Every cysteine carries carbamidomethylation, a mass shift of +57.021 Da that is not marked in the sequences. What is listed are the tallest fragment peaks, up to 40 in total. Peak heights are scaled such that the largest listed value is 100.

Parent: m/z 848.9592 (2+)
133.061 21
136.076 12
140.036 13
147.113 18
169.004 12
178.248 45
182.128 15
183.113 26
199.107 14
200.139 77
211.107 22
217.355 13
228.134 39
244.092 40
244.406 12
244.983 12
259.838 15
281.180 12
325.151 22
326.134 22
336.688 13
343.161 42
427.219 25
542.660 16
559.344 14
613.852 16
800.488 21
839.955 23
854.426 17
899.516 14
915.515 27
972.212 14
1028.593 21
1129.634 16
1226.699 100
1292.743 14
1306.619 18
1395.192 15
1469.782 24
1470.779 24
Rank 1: QVDQPTLDQLADLLK (prob. 0.99)
Mods: none
Molecular formula: C74H125N19O26
Calculated mass: 1695.9043 Da
Precursor mass error: -0.3 ppm
Assigned peaks:
133.061 21 ?
136.076 12 ?
140.036 13 ?
147.113 18 y1
169.004 12 ?
178.248 45 ?
182.128 15 ?
183.113 26 ?
199.107 14 int(PT)
200.139 77 a2
211.107 22 b2-NH3
217.355 13 ?
228.134 39 b2
244.092 40 int(DQ)
244.406 12 ?
244.983 12 ?
259.838 15 ?
281.180 12 ?
325.151 22 b3-H2O
326.134 22 b3-NH3
336.688 13 ?
343.161 42 b3
427.219 25 int(PTLD)
542.660 16 ?
559.344 14 y5
613.852 16 y11++
800.488 21 y7
839.955 23 parent-H2O++
854.426 17 ?
899.516 14 ?
915.515 27 y8
972.212 14 ?
1028.593 21 y9
1129.634 16 ?
1226.699 100 y11
1292.743 14 ?
1306.619 18 b12-H2O
1395.192 15 ?
1469.782 24 y13
1470.779 24 y13 iso1

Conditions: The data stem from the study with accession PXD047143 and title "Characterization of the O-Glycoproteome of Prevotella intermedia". Sample source (organism): Prevotella intermedia ATCC 25611 = DSM 20706. Sample conditions: strain: ATCC 25611. The protease used was trypsin. Acquired on Orbitrap Fusion Lumos.